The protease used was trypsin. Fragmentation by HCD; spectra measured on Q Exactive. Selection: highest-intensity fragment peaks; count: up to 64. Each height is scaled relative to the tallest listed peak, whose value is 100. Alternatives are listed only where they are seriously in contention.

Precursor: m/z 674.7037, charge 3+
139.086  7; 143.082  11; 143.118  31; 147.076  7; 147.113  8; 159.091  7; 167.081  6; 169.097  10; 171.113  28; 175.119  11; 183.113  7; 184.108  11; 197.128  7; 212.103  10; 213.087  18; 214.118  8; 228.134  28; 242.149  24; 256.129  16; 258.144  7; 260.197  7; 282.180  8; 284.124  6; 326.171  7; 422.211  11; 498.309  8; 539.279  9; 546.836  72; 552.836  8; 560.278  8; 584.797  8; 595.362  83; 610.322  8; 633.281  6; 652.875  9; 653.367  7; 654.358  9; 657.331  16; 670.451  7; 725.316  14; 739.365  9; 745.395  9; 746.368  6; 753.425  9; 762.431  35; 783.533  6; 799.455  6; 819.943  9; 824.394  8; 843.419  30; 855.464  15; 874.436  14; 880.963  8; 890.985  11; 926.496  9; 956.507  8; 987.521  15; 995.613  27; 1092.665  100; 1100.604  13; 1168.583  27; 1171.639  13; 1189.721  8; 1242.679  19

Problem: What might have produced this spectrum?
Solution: GLAAADPAIAALIEK[+57.0215]EQQR, probability 0.85; anything else, probability 0.15

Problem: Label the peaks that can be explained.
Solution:
y1 +R: 175.119
y4 +EQQ: 560.278
y5 +K[+57.0215]: 745.395
y6 +E: 874.436
y7 +I: 987.521
y8 +L: 1100.604
y9 +A: 1171.639
y10 +A: 1242.679
y13++ +PAI: 762.431
y14++ +D: 819.943
y15++ +A: 855.464
y16++ +A: 890.985
y17++ +A: 926.496
b2 +GL: 171.113
b3 +A: 242.149
y13-H2O++: 753.425
a2: 143.118
int AAA: 214.118
int PAI: 282.180
int ADP: 284.124